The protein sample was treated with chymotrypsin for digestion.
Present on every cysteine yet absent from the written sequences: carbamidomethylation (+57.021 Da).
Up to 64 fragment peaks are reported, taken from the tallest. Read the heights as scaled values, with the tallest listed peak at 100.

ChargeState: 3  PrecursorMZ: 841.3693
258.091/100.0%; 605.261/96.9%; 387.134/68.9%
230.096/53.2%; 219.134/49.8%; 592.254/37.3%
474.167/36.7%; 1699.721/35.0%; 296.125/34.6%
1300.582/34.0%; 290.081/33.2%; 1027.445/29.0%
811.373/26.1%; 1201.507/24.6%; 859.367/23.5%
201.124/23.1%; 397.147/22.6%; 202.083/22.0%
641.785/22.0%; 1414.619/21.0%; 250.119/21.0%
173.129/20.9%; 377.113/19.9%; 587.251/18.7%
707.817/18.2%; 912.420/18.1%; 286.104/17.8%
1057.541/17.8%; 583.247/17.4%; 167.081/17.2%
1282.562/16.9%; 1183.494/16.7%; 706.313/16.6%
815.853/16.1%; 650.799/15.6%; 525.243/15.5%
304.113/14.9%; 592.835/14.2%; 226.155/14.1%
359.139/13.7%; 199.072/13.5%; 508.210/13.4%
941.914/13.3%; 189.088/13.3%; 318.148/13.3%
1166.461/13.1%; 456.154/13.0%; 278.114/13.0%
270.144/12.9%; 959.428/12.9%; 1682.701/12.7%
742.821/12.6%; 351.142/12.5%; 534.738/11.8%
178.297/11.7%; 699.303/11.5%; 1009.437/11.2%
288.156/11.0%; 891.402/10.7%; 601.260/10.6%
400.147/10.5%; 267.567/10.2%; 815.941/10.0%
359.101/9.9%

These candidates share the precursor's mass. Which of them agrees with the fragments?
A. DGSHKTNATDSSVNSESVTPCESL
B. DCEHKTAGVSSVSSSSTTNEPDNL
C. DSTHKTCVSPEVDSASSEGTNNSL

Candidate A. Matching the b and y ions to the spectrum gives 18 for A, 0 for B and 3 for C.

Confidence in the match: 0.99
Fragment annotation: internal PC 258.091; y5+ 605.261; internal PCE 387.134; internal PC-CO 230.096; y2+ 219.134; b12-H2O++ 592.254; internal PCES 474.167; b17-H2O+ 1699.721; b13+ 1300.582; internal CE 290.081; b10+ 1027.445; b8+ 811.373; b12+ 1201.507; b17++ 859.367; y2-H2O+ 201.124; b4+ 397.147; internal NS 202.083; b13-H2O++ 641.785; b14+ 1414.619; internal CES 377.113; y5-H2O+ 587.251; b14++ 707.817; b9+ 912.420; internal TDS-H2O 286.104; b13-H2O+ 1282.562; b12-H2O+ 1183.494; y6+ 706.313; b16++ 815.853; b13++ 650.799; b5+ 525.243; internal TDS 304.113; internal TPC 359.139; y4+ 508.210; internal SVT-H2O 270.144; b19++ 959.428; b15-NH3++ 742.821; b14-NH3++ 699.303; b10-H2O+ 1009.437; internal SVT 288.156; b12++ 601.260; internal CES-H2O 359.101